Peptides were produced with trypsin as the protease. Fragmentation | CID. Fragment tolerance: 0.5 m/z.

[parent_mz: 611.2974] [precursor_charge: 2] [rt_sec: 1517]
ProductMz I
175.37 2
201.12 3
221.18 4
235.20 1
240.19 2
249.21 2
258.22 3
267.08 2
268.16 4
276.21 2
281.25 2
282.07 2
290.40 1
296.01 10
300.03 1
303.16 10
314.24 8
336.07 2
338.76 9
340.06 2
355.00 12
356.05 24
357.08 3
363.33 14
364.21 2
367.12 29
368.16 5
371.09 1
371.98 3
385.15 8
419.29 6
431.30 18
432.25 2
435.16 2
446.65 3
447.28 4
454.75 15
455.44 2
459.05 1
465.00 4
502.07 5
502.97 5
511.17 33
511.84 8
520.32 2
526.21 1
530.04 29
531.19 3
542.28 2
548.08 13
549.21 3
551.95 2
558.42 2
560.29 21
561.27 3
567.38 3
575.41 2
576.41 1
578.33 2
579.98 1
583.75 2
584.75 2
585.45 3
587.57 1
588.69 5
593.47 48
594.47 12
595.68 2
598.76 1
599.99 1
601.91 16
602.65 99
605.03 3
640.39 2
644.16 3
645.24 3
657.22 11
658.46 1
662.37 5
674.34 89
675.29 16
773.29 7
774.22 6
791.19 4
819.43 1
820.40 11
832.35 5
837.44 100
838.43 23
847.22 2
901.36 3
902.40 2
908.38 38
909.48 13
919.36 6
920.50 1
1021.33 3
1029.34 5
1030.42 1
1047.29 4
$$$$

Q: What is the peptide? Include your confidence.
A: EALAYNEQQR
Match confidence: 99%

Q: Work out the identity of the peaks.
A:
- 303.16: y2
- 431.30: y3
- 560.29: y4
- 674.34: y5
- 837.44: y6
- 419.29: y6(2+)
- 908.38: y7
- 454.75: y7(2+)
- 511.17: y8(2+)
- 201.12: b2
- 314.24: b3
- 385.15: b4
- 662.37: b6
- 919.36: b8
- 657.22: y5-NH3
- 820.40: y6-NH3
- 367.12: b4-H2O
- 645.24: b6-NH3
- 773.29: b7-H2O
- 901.36: b8-H2O
- 520.32: a5
- 602.65: prec-H2O(2+)
- 432.25: y3 13C
- 561.27: y4 13C
- 675.29: y5 13C
- 838.43: y6 13C
- 909.48: y7 13C
- 920.50: b8 13C